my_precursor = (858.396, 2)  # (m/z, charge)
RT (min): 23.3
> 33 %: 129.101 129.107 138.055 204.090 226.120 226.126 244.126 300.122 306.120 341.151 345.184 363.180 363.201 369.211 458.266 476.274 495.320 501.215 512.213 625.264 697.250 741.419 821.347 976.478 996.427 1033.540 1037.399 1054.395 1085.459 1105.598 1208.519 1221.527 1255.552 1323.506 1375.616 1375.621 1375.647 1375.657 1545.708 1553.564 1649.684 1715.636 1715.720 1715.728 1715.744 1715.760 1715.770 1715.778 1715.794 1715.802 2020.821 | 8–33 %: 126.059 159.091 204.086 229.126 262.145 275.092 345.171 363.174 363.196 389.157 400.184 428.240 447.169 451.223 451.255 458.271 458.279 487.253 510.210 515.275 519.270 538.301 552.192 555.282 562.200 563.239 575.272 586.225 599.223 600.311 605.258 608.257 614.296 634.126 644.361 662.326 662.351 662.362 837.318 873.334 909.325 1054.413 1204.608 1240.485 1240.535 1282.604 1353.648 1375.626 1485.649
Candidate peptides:
1. DPQGNNNWQWIDKT - 90%
Modified residues: none | Calculated mass: 1714.7699 Da | Share of listed intensity explained: 14% | Bonds covered: 6 of 13 | Source protein: C-type lectin domain family 6 member A (CLEC6A, Q6EIG7) | Location: 142-155 | Measured neutral mass: 1714.777 Da | Order not fixed by the main ion series: D1-Q3, G4-N5, W8-Q9, D12-T14
Ions assigned:
159.091  imm W
341.151  b3
345.171  y3-H2O
363.196  y3
458.266  y4-H2O
476.274  y4
512.213  b5
608.257  b6-H2O
662.351  y5
976.478  y7
1037.399  b9-NH3
1054.413  b9
1240.535  b10
1375.647  y11
1715.794  precursor

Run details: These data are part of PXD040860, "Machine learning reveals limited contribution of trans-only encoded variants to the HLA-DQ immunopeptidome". Sample source (organism): Homo sapiens. HLA-DQ-bound peptides were purified with an HLA-DQ-specific antibody from 16 HLA-homozygous B lymphoblastoid cell lines covering 14 frequent HLA-DQ molecules. The data were used to train and evaluate a peptide presentation predictor and to test whether trans-only HLA-DQ alpha/beta variants contribute to the HLA-DQ immunopeptidome. Each cell line's eluate was fractionated by reversed-phase HPLC, and each fraction was run separately. The sample: run type: fraction series; strain: IHW09084; material: HLA-homozygous B lymphoblastoid cells; medium: RPMI with 15% fetal bovine serum and sodium pyruvate; extract: HLA-DQ-bound peptides (SPVL3 antibody affinity eluate); fraction: RP-HPLC fraction 21. The peptides went into the measurement without being digested by a protease. Acquired on TripleTOF 5600.